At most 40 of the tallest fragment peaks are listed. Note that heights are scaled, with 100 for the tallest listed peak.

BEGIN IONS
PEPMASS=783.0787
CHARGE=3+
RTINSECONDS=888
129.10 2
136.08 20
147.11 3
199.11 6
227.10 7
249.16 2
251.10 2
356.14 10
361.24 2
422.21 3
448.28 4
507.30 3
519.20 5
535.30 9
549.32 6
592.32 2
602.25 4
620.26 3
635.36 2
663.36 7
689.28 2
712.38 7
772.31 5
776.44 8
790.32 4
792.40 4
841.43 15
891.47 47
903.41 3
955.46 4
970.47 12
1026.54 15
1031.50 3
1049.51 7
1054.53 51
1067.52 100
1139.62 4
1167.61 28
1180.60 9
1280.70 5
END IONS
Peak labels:
* 1067.52 = y9
* 1054.53 = b10
* 891.47 = b9
* 1167.61 = b11
* 136.08 = imm. Y
* 1026.54 = a10
* 841.43 = y7
* 970.47 = y8
* 356.14 = internal PEE
* 1180.60 = y10
* 535.30 = b5
* 776.44 = b8
* 712.38 = y6
* 1049.51 = y9-18
* 663.36 = b7
* 227.10 = internal PE
* 549.32 = y5
* 199.11 = internal PE-28
* 1280.70 = b12
* 448.28 = y4
* 1139.62 = a11
* 422.21 = b4
* 620.26 = internal PEEYT
* 147.11 = y1
* 507.30 = a5
* 129.10 = a2
* 361.24 = y3
* 592.32 = b6
* 635.36 = a7
Match: VGQHLGALDYLLPEEYTSTLK [0.99]
Modified residues: none
Elemental formula: C107H167N25O34
Precursor mass error: +1.5 ppm
Backbone bonds with an ion: 16 of 20
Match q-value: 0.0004
Neutral mass: 2346.214 Da
Residues the ladder does not order: V1-H4, T19-L20

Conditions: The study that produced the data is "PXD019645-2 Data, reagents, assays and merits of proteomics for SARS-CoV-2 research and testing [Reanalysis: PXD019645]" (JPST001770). The enzyme used for digestion was trypsin. Data acquired on Orbitrap Fusion Lumos.